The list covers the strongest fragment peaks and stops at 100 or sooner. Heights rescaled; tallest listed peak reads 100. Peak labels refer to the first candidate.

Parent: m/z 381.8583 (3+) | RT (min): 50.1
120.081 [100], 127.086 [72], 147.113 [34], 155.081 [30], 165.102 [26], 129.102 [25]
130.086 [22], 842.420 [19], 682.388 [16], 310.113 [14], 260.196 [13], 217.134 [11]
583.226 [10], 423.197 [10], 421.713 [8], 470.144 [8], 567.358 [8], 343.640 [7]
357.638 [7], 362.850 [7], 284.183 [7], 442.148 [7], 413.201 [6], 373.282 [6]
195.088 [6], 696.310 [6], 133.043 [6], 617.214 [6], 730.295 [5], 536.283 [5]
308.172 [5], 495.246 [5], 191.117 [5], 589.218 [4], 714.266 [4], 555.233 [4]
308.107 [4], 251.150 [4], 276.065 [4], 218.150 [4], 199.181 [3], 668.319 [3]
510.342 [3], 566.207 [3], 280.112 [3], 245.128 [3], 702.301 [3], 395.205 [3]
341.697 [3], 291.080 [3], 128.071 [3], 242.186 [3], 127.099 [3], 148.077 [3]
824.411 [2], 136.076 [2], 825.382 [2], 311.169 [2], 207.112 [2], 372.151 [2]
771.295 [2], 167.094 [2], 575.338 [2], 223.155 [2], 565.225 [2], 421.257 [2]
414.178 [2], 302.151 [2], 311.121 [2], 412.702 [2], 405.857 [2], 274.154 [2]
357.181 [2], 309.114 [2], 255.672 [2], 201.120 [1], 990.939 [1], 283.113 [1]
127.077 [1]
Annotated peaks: y1 (147.113), y2 (260.196), y3 (373.282), y4 (510.342), y4^2+ (255.672), y5 (567.358), y5^2+ (284.183), y6 (682.388), y6^2+ (341.697), y7 (842.420), y7^2+ (421.713), y8^2+ (495.246), y9^3+ (362.850), b2 (155.081), b3 (302.151), b7 (771.295), y1-H2O (129.102), y1-NH3 (130.086), y2-H2O (242.186), y7-H2O (824.411), y7-NH3 (825.382), y7-H2O^2+ (412.702), y7-NH3^2+ (413.201), a2 (127.086), a3 (274.154), int. GH-CO (167.094), int. GH (195.088), int. PF-CO (217.134), int. HL-CO (223.155), int. PF (245.128), int. HL (251.150), int. C(cam)D (276.065), int. FC(cam)-CO (280.112), int. FC(cam) (308.107), int. GHL (308.172), int. DGH (310.113), int. GHLL (421.257), int. DGHL (423.197), int. C(cam)DGH (470.144), int. PFC(cam)DGH (714.266), imm(F) (120.081), imm(C(cam)) (133.043)
Possible identities: {"GPFC(cam)DGHLLK": 0.99}
Theoretical neutral mass: 1142.5543 Da | Error: -1.0 ppm | Matched intensity: 77% | Cleavages seen: 9 of 9 | Precursor neutral mass: 1142.553 Da | Order not shown by the fragments: none

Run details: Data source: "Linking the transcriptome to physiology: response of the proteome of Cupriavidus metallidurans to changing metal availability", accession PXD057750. The biological material was derived from Cupriavidus metallidurans CH34. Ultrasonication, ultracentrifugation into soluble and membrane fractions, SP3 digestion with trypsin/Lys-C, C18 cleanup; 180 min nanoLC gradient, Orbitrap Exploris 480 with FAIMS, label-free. Conditions of this sample: medium: Tris-buffered mineral salt medium with sodium gluconate. Proteolysis was carried out with trypsin. Instrument: Orbitrap Exploris 480 (fragmentation by HCD).